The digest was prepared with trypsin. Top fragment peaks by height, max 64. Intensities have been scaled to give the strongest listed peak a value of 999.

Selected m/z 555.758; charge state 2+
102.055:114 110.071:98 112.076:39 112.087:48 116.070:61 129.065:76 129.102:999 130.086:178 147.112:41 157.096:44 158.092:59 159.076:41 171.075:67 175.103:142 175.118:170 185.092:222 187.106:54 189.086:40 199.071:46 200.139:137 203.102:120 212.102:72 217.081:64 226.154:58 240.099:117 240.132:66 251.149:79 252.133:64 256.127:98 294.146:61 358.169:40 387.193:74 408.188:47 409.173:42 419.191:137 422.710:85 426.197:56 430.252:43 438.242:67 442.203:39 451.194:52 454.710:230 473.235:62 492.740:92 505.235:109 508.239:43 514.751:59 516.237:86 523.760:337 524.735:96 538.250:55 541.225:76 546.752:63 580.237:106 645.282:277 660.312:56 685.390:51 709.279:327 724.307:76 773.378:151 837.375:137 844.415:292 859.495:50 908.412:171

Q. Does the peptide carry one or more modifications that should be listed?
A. Yes, the peptide has oxidation on M7.

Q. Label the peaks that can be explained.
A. 175.118: y1 +R, 451.194: y3 +M(+15.99)E, 580.237: y4 +E, 709.279: y5 +E, 837.375: y6 +K, 419.191: y6++, 908.412: y7 +A, 454.710: y7++, 505.235: y8++ +T, 203.102: b2 +TT, 660.312: b6, 158.092: y1-NH3, 516.237: y4-CH4SO, 645.282: y5-CH4SO, 773.378: y6-CH4SO, 387.193: y6-CH4SO++, 844.415: y7-CH4SO, 422.710: y7-CH4SO++, 473.235: y8-CH4SO++, 185.092: b2-H2O, 256.127: b3-H2O, 523.760: prec-CH4SO++, 546.752: prec-H2O++, 102.055: imm E, 112.087: imm R-NH3

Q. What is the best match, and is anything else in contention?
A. TTAKEEM(+15.99)ER
Probability correct: 99%

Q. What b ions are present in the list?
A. b2 and b6.